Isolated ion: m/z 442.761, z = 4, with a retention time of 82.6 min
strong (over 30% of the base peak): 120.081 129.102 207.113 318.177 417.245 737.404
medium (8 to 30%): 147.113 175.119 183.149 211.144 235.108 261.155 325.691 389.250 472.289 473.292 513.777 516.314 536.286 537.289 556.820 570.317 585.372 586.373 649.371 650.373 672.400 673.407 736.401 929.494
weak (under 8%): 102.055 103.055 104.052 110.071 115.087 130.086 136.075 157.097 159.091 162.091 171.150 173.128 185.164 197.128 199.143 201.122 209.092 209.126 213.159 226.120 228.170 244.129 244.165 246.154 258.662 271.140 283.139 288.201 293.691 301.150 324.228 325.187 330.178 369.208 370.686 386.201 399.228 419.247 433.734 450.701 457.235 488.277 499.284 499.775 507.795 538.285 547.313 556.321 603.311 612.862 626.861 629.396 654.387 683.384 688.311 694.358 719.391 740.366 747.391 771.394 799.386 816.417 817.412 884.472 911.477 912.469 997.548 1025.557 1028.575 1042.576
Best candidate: VKSEEDKIPLLVVGNK
Certainty: 99%
Mods: none
Formula: C79H138N20O25
Bond coverage: 10 of 15
Protein match: Ras-related protein Ral-B (Ralb, Q9JIW9)
Protein positions: 114-129
Taxon: Mus musculus
Neutral mass: 1767.015 Da
Annotation:
102.055	imm E
129.102	y1-H2O
130.086	y1-NH3
147.113	y1
209.126	y4^2+
211.144	b2-NH3
228.170	b2
244.129	y2-NH3
258.662	y5^2+
261.155	y2
271.140	internal-VGN
301.150	y3-NH3
318.177	y3
324.228	internal-IPL
417.245	y4
499.284	y5-NH3
513.777	b9^2+
516.314	y5
570.317	b10^2+
626.861	b11^2+
629.396	y6
654.387	y12-NH3^2+
688.311	b6
799.386	b7-NH3
911.477	b8-H2O
912.469	b8-NH3
929.494	b8

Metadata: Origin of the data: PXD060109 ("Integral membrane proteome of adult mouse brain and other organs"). The biological source of the sample is Mus musculus. Experimental condition: genotype: wild type; material: intestine; extract: integral membrane fraction (carbonate-extracted); time: adult. Proteins were proteolysed with trypsin.